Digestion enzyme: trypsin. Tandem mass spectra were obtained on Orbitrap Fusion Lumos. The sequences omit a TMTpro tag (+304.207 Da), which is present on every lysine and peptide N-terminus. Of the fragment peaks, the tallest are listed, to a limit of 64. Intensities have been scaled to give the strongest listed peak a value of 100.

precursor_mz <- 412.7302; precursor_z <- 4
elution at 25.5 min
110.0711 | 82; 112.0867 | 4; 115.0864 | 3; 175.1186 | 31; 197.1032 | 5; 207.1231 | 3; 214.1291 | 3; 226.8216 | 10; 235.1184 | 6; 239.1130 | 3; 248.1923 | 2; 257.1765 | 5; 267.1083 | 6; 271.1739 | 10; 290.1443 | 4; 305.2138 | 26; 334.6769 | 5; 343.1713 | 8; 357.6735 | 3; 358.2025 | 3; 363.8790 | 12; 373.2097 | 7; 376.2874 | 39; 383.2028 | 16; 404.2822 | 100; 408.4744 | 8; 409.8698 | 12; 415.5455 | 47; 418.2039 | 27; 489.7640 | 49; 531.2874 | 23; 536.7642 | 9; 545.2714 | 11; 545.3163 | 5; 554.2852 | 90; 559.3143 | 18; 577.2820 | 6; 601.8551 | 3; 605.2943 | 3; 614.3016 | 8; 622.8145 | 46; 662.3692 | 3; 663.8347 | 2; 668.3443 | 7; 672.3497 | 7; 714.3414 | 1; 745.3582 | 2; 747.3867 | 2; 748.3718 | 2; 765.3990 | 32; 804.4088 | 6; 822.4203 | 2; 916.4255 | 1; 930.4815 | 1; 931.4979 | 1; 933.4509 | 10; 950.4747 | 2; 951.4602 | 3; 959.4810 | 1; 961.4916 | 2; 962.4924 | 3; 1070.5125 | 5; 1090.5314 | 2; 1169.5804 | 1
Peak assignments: y1 +R = 175.1186 | y2 +D = 290.1443 | y3 +Q = 418.2039 | y4 +I = 531.2874 | y5 +H = 668.3443 | y5^2 = 334.6769 | y6 +P = 765.3990 | y6^2 = 383.2028 | y8^2 +GR = 489.7640 | y9^2 +E = 554.2852 | y10^2 +H = 622.8145 | y10^3 = 415.5455 | b1 +V = 404.2822 | b2^2 +H = 271.1739 | b7^2 = 559.3143 | b7^3 = 373.2097 | y6-H2O = 747.3867 | y6-NH3 = 748.3718 | y8-NH3 = 961.4916 | y9-NH3 = 1090.5314 | y10-NH3^2 = 614.3016 | a1 = 376.2874 | precursor-NH3^4 = 408.4744 | internal-PH-CO = 207.1231 | internal-GR = 214.1291 | internal-PH = 235.1184 | internal-HE-CO = 239.1130 | internal-HE = 267.1083 | internal-EGR = 343.1713 | imm. H = 110.0711 | imm. R-NH3 = 112.0867 | whole tag = 305.2138 | y8-NH3 iso1 = 962.4924
Sequence: VHEGRPHIQDR
Probability correct: 0.99
Not ruled out: none
Chemical formula: C64[13C]7H115N23[15N]2O20; Precursor mass error: -0.5 ppm; Bonds covered: 9 of 10; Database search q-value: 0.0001; Observed mass: 1646.892 Da; Order not fixed by the main ion series: G4-R5